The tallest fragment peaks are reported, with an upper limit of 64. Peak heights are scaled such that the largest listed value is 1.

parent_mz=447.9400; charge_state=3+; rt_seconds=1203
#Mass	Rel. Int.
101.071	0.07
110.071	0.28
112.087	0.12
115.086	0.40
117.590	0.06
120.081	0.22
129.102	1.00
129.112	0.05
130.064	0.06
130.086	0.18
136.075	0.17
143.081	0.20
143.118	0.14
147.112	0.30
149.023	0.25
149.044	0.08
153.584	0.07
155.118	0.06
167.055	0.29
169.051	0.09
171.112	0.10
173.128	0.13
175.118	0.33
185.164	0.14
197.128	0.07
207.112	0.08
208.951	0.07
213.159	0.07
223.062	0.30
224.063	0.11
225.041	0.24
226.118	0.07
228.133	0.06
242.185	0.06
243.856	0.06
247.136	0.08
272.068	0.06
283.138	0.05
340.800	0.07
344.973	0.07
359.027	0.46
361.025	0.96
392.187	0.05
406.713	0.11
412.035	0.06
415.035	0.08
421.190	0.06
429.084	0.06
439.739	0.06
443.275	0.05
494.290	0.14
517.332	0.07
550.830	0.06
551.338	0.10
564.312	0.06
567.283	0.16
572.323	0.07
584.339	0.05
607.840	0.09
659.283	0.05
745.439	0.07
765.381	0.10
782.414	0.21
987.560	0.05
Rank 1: AAVLNKEVELKK, strong
Modified residues: none | Chemical formula: C60H108N16O18 | Calculated monoisotopic mass: 1340.8028 Da | Error: -3.4 ppm | Share of listed intensity explained: 26% | Protein match: GatB/YqeY domain-containing protein (NITMOv2_1125, A0A0K2G9A9) | Organism: Nitrospira moscoviensis | Observed mass: 1340.798 Da | Residues whose order the peaks leave open: N5-K6, E7-V8, E9-K11
Assignments:
m/z 115.09: a2
m/z 129.10: y1-H2O
m/z 130.09: y1-NH3
m/z 143.08: b2
m/z 147.11: y1
m/z 494.29: y8++
m/z 517.33: y4
m/z 550.83: y9++
m/z 745.44: y6
m/z 987.56: y8

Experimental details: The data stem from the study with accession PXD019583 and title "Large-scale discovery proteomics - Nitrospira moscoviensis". The biological material was derived from Nitrospira moscoviensis. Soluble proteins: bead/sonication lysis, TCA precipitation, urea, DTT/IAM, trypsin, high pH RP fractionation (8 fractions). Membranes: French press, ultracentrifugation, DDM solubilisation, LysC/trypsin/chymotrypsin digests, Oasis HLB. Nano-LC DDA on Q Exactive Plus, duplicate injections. Protein digestion was performed with trypsin.